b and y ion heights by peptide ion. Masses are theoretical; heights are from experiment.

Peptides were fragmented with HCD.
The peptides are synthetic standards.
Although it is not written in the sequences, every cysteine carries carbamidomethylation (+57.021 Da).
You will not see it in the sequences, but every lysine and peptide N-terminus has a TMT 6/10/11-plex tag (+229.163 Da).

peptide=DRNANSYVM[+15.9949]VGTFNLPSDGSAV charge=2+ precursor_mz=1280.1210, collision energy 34
```
- 189.123 ... 3 y2
- 345.197 ... 15 b1
- 448.204 ... 4 y5
- 535.236 ... 4 y6
- 632.289 ... 100 y7
- 726.859 ... 10 b11^2+
- 745.373 ... 20 y8
- 777.383 ... 15 b12^2+
- 800.421 ... 9 b5
- 850.917 ... 7 b13^2+
- 859.416 ... 6 y9
- 887.453 ... 7 b6
- 907.938 ... 55 b14^2+
- 964.480 ... 21 b15^2+
- 1050.517 ... 14 b7
- 1114.036 ... 8 b18^2+
- 1149.585 ... 27 b8
- 1296.620 ... 6 b9
- 1395.689 ... 6 b10
```

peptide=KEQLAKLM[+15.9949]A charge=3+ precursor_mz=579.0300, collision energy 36
```
- 237.090 ... 10 y2
- 294.218 ... 28 b1^2+
- 350.174 ... 6 y3
- 358.739 ... 100 b2^2+
- 422.768 ... 93 b3^2+
- 479.310 ... 65 b4^2+
- 514.829 ... 46 b5^2+
- 693.458 ... 11 b6^2+
- 707.432 ... 6 y4
- 716.471 ... 4 b2
- 778.469 ... 9 y5
- 844.529 ... 4 b3
- 891.553 ... 3 y6
- 1019.612 ... 3 y7
- 1028.651 ... 5 b5
- 1148.655 ... 1 y8
```

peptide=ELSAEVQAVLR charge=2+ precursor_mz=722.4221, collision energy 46
```
- 175.119 ... 78 y1
- 288.203 ... 14 y2
- 359.213 ... 71 b1
- 387.271 ... 7 y3
- 458.309 ... 9 y4
- 472.297 ... 23 b2
- 559.329 ... 31 b3
- 586.367 ... 5 y5
- 630.366 ... 34 b4
- 685.436 ... 15 y6
- 759.409 ... 100 b5
- 814.478 ... 3 y7
- 858.477 ... 25 b6
- 885.515 ... 5 y8
- 972.547 ... 8 y9
- 986.536 ... 13 b7
- 1057.573 ... 5 b8
- 1085.631 ... 13 y10
```

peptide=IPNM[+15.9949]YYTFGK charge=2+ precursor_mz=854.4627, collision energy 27
```
- 343.254 ... 100 b1
- 376.276 ... 4 y1
- 433.297 ... 12 y2
- 440.307 ... 1 b2
- 554.350 ... 1 b3
- 580.366 ... 8 y3
- 681.413 ... 11 y4
- 683.339 ... 28 y9^2+
- 701.385 ... 2 b4
- 844.477 ... 8 y5
- 864.449 ... 2 b5
- 1007.540 ... 4 y6
- 1027.512 ... 1 b6
- 1365.671 ... 22 y9
```

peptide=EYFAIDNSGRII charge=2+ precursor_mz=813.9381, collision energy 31
```
- 359.213 ... 50 b1
- 522.276 ... 33 b2
- 659.383 ... 100 y6
- 669.345 ... 17 b3
- 691.849 ... 67 b10^2+
- 740.382 ... 33 b4
- 748.391 ... 33 b11^2+
- 853.466 ... 17 b5
- 968.493 ... 67 b6
- 1105.600 ... 17 y10
- 1268.663 ... 17 y11
```

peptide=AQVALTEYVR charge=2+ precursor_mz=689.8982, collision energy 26
```
- 175.119 ... 89 y1
- 274.187 ... 6 y2
- 301.207 ... 57 b1
- 429.266 ... 50 b2
- 437.251 ... 66 y3
- 528.334 ... 40 b3
- 566.293 ... 4 y4
- 599.371 ... 37 b4
- 667.341 ... 13 y5
- 712.456 ... 40 b5
- 780.425 ... 16 y6
- 813.503 ... 26 b6
- 851.462 ... 51 y7
- 942.546 ... 100 b7
- 950.531 ... 43 y8
- 1078.589 ... 62 y9
- 1105.609 ... 56 b8
- 1204.677 ... 46 b9
```

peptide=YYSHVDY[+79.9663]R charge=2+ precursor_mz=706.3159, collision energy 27
```
- 175.119 ... 8 y1
- 393.234 ... 11 b1
- 418.149 ... 100 y2
- 497.745 ... 2 b6^2+
- 533.176 ... 3 y3
- 556.297 ... 6 b2
- 619.260 ... 3 b7^2+
- 632.244 ... 2 y4
- 643.329 ... 5 b3
- 769.303 ... 2 y5
- 780.388 ... 4 b4
- 856.335 ... 7 y6
- 879.456 ... 3 b5
- 994.483 ... 52 b6
- 1019.398 ... 4 y7
- 1237.513 ... 3 b7
```

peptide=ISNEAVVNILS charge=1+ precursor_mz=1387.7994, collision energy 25
```
- 343.254 ... 8 b1
- 430.286 ... 4 b2
- 544.329 ... 5 b3
- 673.372 ... 19 b4
- 744.409 ... 31 b5
- 843.477 ... 81 b6
- 844.477 ... 1 y8
- 942.546 ... 88 b7
- 1045.552 ... 2 y10
- 1056.589 ... 54 b8
- 1169.673 ... 100 b9
- 1282.757 ... 77 b10
```